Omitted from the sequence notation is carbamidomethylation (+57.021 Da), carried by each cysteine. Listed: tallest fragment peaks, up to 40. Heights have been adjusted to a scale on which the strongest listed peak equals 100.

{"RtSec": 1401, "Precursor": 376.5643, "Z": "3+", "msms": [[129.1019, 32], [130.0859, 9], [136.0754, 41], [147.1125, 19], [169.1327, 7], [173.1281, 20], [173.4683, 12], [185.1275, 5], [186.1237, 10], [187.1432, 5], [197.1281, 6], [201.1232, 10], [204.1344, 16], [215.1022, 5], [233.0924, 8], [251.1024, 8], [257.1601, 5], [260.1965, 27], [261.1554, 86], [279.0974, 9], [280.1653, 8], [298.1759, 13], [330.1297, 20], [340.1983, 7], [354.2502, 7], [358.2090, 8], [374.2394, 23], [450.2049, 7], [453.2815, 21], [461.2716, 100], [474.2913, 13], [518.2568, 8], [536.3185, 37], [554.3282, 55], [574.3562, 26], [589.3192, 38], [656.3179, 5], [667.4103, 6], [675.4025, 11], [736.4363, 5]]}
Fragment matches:
147.1125: y1+ +K
204.1344: y2+ +G
261.1554: y3+ +G
374.2394: y4+ +I
461.2716: y5+ +S
574.3562: y6+ +I
675.4025: y7+ +T
257.1601: b3+ +AGK
453.2815: b5+ +PV
554.3282: b6+ +T
667.4103: b7+ +I
129.1019: y1-H2O+
130.0859: y1-NH3+
186.1237: y2-H2O+
536.3185: b6-H2O+
736.4363: b8-H2O+
169.1327: internal-PV-CO
173.1281: internal-VT-CO
197.1281: internal-PV
201.1232: internal-VT
280.1653: internal-PVT-H2O
298.1759: internal-PVT
Top candidate: AGKPVTISIGGK 99%
Molecular formula: C50H90N14O15
Error: +0.1 ppm
Intensity explained: 70%
Backbone bonds with an ion: 8 of 11
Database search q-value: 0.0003

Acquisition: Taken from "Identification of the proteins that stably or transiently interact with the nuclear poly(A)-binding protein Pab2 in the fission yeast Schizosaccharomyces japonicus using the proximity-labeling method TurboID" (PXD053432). The sample material stems from Schizosaccharomyces japonicus. Protease: trypsin. Fragment spectra were generated by HCD and measured on Orbitrap Fusion.